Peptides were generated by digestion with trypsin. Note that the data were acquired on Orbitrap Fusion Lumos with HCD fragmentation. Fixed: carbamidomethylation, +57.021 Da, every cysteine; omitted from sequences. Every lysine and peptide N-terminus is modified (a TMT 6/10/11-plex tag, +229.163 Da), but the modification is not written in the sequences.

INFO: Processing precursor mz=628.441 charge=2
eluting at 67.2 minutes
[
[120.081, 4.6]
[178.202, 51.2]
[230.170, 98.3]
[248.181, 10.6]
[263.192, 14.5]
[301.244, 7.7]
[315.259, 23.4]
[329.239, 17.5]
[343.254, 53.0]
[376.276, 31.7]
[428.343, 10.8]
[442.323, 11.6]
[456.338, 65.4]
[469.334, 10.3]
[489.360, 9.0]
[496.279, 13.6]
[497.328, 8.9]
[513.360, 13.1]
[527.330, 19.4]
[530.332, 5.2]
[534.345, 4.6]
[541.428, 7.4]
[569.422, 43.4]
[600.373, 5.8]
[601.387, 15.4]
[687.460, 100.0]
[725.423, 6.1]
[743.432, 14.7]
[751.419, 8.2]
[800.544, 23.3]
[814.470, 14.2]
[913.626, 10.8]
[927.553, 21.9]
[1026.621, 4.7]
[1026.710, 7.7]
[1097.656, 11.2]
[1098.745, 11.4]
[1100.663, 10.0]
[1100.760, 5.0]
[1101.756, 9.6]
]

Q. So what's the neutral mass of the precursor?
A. Mass (neutral) 1254.867 Da, computed as (m/z − 1.00728) × 2.

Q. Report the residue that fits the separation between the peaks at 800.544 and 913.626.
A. A difference of 113.082 is observed; it matches leucine or isoleucine (L/I), residue mass 113.084.

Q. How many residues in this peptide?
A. 7 residues long.

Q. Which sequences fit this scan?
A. LIIPTLK [0.90]

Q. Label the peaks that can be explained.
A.
376.276	y1
489.360	y2
687.460	y4
800.544	y5
913.626	y6
343.254	b1
456.338	b2
569.422	b3
315.259	a1
428.343	a2
541.428	a3
230.170	intact tag

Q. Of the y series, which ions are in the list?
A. y1, y2, y4, y5 and y6.

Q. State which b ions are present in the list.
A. b1, b2 and b3.

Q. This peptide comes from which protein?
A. Estradiol 17-beta-dehydrogenase 2 (Hsd17b2, P51658), residues 306 to 312 (not unique: other genes encoding it, 1).